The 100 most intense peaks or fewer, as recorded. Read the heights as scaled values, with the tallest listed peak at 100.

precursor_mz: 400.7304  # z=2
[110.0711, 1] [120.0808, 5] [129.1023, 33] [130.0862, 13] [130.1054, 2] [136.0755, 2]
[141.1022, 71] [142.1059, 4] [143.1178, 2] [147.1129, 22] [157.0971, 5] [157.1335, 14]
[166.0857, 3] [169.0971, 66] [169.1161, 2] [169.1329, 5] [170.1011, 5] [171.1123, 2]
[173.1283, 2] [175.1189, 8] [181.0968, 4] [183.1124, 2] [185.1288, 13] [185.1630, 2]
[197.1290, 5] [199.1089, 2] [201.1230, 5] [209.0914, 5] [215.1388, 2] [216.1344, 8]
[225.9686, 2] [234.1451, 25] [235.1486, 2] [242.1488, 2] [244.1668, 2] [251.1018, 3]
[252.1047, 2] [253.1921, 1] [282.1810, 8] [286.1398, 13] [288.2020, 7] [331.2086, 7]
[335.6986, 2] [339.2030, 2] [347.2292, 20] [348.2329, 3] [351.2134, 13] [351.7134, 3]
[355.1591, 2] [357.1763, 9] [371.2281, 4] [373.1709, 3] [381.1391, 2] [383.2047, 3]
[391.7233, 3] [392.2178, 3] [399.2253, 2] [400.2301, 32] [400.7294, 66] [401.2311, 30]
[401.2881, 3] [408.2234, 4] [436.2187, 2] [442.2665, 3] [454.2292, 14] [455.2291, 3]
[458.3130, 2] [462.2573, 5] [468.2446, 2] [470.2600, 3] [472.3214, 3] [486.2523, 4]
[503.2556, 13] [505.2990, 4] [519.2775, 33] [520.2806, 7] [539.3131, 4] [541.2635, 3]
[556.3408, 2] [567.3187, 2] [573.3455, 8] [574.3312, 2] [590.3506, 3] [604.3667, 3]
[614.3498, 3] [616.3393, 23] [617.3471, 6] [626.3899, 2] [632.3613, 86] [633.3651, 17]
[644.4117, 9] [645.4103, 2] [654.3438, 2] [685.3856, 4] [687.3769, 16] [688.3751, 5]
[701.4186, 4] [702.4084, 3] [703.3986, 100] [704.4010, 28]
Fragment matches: {"703.3986": "y7", "632.3613": "y6", "141.1022": "a2", "400.7294": "parent²⁺", "169.0971": "b2", "519.2775": "y5", "129.1023": "y1-H2O", "401.2311": "parent²⁺+i", "704.4010": "y7+i", "234.1451": "y2", "147.1129": "y1", "347.2292": "y3", "633.3651": "y6+i", "454.2292": "b5", "157.1335": "AL-CO internal", "130.0862": "y1-NH3", "286.1398": "LGD internal", "185.1288": "AL internal", "357.1763": "ALGD internal", "282.1810": "b3", "216.1344": "y2-H2O", "520.2806": "y5+i", "201.1230": "LS internal", "462.2573": "y4", "170.1011": "b2+i", "685.3856": "y7-H2O", "142.1059": "a2+i", "614.3498": "y6-H2O", "392.2178": "parent-NH3²⁺", "373.1709": "GDLS internal", "391.7233": "parent-H2O²⁺", "455.2291": "b5+i", "348.2329": "y3+i", "173.1283": "LS-CO internal", "399.2253": "LGDL internal", "171.1123": "LG internal", "567.3187": "b6", "143.1178": "LG-CO internal", "436.2187": "b5-H2O", "130.1054": "y1-H2O+i", "183.1124": "LS-H2O internal", "339.2030": "b4", "235.1486": "y2+i", "654.3438": "b7", "242.1488": "ALG internal"}
Call: PALGDLSK (confidence 99%)
Mods: none
Monoisotopic mass: 799.4440 Da
Precursor mass error: +2.8 ppm
Share of listed intensity explained: 73%
Neutral mass: 799.446 Da
Residues whose order the peaks leave open: none

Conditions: The sample comes from Scophthalmus maximus. Sample details: material: liver lipid droplets; time: 48 hours post-injection; treatment: PBS injection (control). Digestion enzyme: trypsin. Instrument: Q Exactive HF; fragmentation: HCD.